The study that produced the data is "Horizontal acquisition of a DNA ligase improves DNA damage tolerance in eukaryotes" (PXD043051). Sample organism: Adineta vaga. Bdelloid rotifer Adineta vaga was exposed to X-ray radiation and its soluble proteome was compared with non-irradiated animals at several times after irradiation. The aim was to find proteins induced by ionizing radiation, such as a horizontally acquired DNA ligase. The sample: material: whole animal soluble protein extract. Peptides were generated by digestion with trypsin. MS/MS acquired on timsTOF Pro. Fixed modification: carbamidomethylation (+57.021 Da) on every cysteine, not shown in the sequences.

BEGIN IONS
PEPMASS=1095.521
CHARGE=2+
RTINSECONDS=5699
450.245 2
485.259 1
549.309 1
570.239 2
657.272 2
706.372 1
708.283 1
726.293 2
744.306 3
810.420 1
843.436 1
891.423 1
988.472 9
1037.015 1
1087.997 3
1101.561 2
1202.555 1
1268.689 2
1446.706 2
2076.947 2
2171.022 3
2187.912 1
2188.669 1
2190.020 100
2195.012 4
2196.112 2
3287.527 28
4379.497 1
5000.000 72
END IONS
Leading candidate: LPDEDSSPTFLPFFCYVR
Assignment confidence: good
Modifications: only the fixed ones
Chemical formula: C102H144N22O30S
Calculated mass: 2189.0139 Da
Share of listed intensity explained: 50%
Cleavages seen: 8 of 17
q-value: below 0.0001
Observed mass: 2189.027 Da
Stretches of unproven order: P2-D5, P8-F10, F14-R18
Explained peaks:
* 891.423 = y6+
* 988.472 = y7+
* 1101.561 = y8+
* 2076.947 = y17+
* 570.239 = b5+
* 657.272 = b6+
* 744.306 = b7+
* 1202.555 = b11+
* 1446.706 = b13+
* 726.293 = b7-H2O+
* 2190.020 = p+